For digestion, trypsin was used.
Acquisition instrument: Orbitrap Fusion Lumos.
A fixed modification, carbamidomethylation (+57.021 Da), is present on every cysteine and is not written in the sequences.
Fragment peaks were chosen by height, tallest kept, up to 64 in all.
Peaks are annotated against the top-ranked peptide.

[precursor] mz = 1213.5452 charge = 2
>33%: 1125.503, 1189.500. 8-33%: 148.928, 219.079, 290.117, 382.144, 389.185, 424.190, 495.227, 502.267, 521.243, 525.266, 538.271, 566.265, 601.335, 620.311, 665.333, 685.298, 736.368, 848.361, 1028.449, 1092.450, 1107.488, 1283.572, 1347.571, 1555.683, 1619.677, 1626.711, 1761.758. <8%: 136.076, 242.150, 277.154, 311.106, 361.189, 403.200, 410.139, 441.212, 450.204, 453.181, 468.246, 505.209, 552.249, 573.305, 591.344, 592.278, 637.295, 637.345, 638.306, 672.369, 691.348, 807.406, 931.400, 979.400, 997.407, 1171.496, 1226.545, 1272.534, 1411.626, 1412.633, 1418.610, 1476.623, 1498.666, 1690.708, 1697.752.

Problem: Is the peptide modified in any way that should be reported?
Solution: Yes. On the peptide: oxidation on M3 and oxidation on M17.

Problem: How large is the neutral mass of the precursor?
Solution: Neutral mass = 2 × (m/z − 1.00728) = 2425.076 Da.

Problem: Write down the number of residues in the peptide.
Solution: It contains 24 residues.

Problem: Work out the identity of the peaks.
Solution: 468.246: y4, 525.266: y5, 685.298: y6, 848.361: y7, 1092.450: y9, 1189.500: y10, 1347.571: y12, 1418.610: y13, 1619.677: y16, 1690.708: y17, 1761.758: y18, 277.154: b2, 424.190: b3, 495.227: b4, 566.265: b5, 665.333: b6, 736.368: b7, 807.406: b8, 931.400: y8-CH4SO, 1028.449: y9-CH4SO, 1125.503: y10-CH4SO, 1171.496: y10-H2O, 1226.545: y11-CH4SO, 1272.534: y11-H2O, 1283.572: y12-CH4SO, 1411.626: y14-CH4SO, 1498.666: y15-CH4SO, 1555.683: y16-CH4SO, 1697.752: y18-CH4SO, 502.267: b5-CH4SO, 601.335: b6-CH4SO, 672.369: b7-CH4SO, 538.271: a5, 242.150: AAV internal, 290.117: M(+15.99)AA internal, 382.144: YM(+15.99)A internal, 389.185: M(+15.99)AAV internal, 453.181: YM(+15.99)AA internal, 505.209: PPM(+15.99)Y internal, 136.076: immonium Y, 1412.633: y14-CH4SO isotope

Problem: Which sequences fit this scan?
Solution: LYM(+15.99)AAVAAGSGAGTPPM(+15.99)YCGGTYK (confident)

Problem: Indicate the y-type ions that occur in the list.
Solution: y4, y5, y6, y7, y9, y10, y12, y13, y16, y17 and y18.

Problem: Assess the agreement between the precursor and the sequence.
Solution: Taking 1213.5449 as the calculated m/z, the error equals +0.2 ppm.

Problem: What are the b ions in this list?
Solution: b2, b3, b4, b5, b6, b7 and b8.

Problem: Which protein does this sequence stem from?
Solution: M23 family peptidase (CTM62_11180, A0A2D3L9V5), residues 416 to 439 (not unique: other genes encoding it, 10).